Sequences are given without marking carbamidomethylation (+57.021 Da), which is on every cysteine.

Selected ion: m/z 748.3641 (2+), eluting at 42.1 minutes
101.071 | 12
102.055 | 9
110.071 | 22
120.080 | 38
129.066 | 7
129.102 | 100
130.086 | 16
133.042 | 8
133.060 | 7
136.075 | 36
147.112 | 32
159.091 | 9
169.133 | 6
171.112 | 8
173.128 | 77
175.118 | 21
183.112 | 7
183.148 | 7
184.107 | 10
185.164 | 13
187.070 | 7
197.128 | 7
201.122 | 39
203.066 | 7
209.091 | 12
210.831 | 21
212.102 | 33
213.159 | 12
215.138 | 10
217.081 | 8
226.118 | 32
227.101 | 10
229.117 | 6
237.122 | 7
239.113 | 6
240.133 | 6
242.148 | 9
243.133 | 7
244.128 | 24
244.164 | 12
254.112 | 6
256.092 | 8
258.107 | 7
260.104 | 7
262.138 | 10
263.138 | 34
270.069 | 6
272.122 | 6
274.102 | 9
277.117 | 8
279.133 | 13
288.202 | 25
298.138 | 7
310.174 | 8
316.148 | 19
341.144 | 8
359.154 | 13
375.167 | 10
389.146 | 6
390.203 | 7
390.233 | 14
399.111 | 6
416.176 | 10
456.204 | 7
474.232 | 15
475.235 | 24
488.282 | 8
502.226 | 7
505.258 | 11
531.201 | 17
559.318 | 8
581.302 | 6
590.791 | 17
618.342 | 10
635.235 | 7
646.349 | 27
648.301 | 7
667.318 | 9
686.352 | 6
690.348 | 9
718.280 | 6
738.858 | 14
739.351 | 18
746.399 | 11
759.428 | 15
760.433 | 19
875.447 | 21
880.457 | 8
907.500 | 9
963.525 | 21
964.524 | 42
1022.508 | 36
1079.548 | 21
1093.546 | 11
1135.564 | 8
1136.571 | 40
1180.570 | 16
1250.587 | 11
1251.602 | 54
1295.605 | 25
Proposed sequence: SLDSAFEQLDKDK - confident
PTMs: none | Monoisotopic mass: 1494.7202 Da | Mass error: -4.4 ppm | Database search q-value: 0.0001 | Protein: Calcium-binding protein LPS1-alpha-like (LOC116299632, A0A6P8IDD9) | Precursor neutral mass: 1494.714 Da | Order not shown by the fragments: S1-L2
Assigned peaks:
101.071 → imm(Q)
102.055 → imm(E)
120.080 → imm(F)
129.102 → y1-H2O
130.086 → y1-NH3
147.112 → y1
173.128 → a2
183.112 → b2-H2O
201.122 → b2
244.128 → y2-H2O
256.092 → internal DSA-H2O
262.138 → y2
274.102 → internal DSA
298.138 → b3-H2O
316.148 → b3
359.154 → internal DKD
390.233 → y3
456.204 → b5-H2O
505.258 → y4
590.791 → y10++
618.342 → y5
648.301 → y11++
739.351 → precursor-H2O++
746.399 → y6
875.447 → y7
1022.508 → y8
1093.546 → y9
1180.570 → y10
1295.605 → y11

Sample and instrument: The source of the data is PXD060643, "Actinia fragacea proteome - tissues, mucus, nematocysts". Sampled organism(s): Actinia fragacea. Proteome survey of the sea anemone Actinia fragacea, comparing the venomous nematocyst extract with four tissues (acrorhagi, tentacles, mesenteric filaments, column) and mucus secretion. Nematocysts were isolated from pooled tentacles of specimen batches, and tissues and mucus were dissected from three specimens, to catalogue toxins, antimicrobial peptides and other bioactive proteins. Conditions of this sample: extract: SDT buffer protein extract, trypsin digest. Digestion enzyme: trypsin. Instrument: Q Exactive HF, HCD.